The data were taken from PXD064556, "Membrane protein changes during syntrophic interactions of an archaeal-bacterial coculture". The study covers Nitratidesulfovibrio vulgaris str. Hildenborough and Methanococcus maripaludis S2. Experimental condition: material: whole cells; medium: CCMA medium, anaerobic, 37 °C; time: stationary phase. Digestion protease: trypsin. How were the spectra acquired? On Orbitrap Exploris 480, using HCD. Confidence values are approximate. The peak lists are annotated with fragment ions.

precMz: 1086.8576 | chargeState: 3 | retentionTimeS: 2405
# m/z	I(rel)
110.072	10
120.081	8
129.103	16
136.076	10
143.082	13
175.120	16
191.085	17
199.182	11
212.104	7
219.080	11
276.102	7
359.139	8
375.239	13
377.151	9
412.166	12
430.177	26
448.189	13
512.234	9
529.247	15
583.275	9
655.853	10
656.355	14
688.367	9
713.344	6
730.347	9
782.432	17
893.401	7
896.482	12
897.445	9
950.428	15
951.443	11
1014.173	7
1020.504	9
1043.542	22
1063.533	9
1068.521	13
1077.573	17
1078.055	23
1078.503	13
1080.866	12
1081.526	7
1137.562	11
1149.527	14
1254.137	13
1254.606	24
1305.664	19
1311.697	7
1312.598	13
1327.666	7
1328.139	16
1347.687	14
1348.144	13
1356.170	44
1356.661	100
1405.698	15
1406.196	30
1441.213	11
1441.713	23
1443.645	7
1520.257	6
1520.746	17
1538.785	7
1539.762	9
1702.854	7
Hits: not identified